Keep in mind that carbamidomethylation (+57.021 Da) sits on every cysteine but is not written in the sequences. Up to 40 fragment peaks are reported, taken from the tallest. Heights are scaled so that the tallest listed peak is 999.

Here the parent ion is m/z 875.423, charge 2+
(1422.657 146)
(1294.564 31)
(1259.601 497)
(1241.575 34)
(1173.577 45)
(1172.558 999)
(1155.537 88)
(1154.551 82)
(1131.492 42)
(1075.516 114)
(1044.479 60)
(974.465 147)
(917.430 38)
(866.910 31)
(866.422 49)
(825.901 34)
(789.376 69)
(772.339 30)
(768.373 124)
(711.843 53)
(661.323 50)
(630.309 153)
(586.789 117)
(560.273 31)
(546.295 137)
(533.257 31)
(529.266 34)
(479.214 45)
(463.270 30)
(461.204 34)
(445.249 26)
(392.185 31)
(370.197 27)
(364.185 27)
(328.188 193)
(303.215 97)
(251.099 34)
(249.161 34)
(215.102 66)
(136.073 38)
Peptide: VDLYSPTGQQDQDRK
Conf.: almost certain
Also possible: n/a
PTMs: none | Matched intensity: 88% | Backbone bonds with an ion: 12 of 14 | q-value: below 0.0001 | Protein: A-kinase anchoring protein 4 (AKAP4, A0A286ZWH7) | Organism: Sus scrofa | Observed mass: 1748.831 Da | Order not fixed by the main ion series: Q12-D13, R14-K15
Fragment ions: 136.073 imm(Y), 215.102 b2, 303.215 y2, 328.188 b3, 364.185 int(LYS), 479.214 y8-NH3 2+, 529.266 y4-NH3, 546.295 y4, 560.273 b5-H2O, 586.789 y10 2+, 630.309 y11 2+, 661.323 y5, 711.843 y12 2+, 768.373 y13 2+, 789.376 y6, 825.901 y14 2+, 866.422 precursor-H2O 2+, 866.910 precursor-NH3 2+, 917.430 y7, 974.465 y8, 1075.516 y9, 1154.551 y10-H2O, 1155.537 y10-NH3, 1172.558 y10, 1241.575 y11-H2O, 1259.601 y11, 1422.657 y12

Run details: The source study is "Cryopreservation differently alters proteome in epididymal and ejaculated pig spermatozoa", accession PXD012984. The material is from Sus scrofa domesticus. The study compares the proteome of fresh and frozen-thawed boar spermatozoa taken from the cauda epididymis and from the ejaculate of the same boars, which differ in how well they survive freezing. Four sperm sources (fresh and frozen-thawed, epididymal and ejaculated) were quantified by SWATH with three technical replicates each. Sperm pellets extracted in urea/thiourea/CHAPS buffer, cleaned by 1D SDS-PAGE, in-gel trypsin digestion; nanoLC C18 180 min gradient on TripleTOF 5600, data-dependent acquisition for the spectral library and SWATH for quantification. Recorded for this sample: material: spermatozoa. Proteolytic enzyme: trypsin. The peptides were measured on TripleTOF 5600.